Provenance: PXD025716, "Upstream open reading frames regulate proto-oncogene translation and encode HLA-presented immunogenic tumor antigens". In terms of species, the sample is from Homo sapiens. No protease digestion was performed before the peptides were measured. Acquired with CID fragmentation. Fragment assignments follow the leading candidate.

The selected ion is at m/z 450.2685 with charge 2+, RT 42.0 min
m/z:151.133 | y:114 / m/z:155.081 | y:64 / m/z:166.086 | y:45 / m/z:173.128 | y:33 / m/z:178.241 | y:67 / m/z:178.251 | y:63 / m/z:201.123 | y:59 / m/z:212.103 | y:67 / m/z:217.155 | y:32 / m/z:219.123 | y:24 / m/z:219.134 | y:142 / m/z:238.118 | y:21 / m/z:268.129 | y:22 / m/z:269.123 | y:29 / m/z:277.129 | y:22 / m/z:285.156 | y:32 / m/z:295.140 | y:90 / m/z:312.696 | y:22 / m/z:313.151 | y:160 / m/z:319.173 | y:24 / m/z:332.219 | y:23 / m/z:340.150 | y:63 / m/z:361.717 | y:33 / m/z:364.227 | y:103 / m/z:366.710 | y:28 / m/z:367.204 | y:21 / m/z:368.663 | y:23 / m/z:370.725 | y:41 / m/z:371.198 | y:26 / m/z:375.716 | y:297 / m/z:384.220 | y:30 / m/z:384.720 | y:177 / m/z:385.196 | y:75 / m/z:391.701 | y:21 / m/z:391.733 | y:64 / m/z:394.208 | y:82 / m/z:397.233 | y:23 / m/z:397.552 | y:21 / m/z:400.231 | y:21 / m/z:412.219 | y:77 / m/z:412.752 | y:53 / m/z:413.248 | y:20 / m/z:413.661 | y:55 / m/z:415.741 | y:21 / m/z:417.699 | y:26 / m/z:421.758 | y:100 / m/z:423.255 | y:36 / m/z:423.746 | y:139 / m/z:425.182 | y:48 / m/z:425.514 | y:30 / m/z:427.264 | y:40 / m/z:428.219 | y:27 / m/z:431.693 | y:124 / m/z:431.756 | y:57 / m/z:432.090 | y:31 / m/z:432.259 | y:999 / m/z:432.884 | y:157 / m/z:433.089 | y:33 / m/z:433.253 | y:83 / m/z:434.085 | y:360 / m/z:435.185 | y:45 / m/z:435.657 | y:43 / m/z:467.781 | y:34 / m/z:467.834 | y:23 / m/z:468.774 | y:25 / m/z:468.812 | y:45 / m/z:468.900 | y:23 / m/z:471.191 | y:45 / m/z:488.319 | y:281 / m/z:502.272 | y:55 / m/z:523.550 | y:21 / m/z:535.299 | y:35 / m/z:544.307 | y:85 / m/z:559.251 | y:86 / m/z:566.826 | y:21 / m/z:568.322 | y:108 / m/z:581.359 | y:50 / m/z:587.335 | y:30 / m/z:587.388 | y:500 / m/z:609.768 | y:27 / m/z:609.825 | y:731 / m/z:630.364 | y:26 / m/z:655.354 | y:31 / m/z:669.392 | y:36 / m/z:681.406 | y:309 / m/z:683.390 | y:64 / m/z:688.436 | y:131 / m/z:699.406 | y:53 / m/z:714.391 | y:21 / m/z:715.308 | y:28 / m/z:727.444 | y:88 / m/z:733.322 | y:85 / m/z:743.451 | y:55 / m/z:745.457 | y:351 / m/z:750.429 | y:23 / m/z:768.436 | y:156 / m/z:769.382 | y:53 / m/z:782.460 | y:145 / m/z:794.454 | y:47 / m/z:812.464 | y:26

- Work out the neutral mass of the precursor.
  898.522 Da. Working: subtract the proton mass 1.00728 from the m/z, then multiply by 2.

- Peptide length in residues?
  It contains 9 residues.

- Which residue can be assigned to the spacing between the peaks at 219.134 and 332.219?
  Measured gap 113.085 versus residue mass 113.084: a match to leucine or isoleucine (L/I).

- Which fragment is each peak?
  219.134 y2
332.219 y3
488.319 y4
587.388 y5
688.436 y6
745.457 y7
421.758 y8²⁺
155.081 b2
212.103 b3
313.151 b4
412.219 b5
568.322 b6
681.406 b7
768.436 b8
384.720 b8²⁺
201.123 y2-H2O
727.444 y7-H2O
364.227 y7-H2O²⁺
412.752 y8-H2O²⁺
413.248 y8-NH3²⁺
295.140 b4-H2O
394.208 b5-H2O
750.429 b8-H2O
375.716 b8-H2O²⁺
285.156 a4

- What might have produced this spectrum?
  GPGTVRISL
Confidence: 0.99

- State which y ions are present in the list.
  y2, y3, y4, y5, y6, y7 and y8.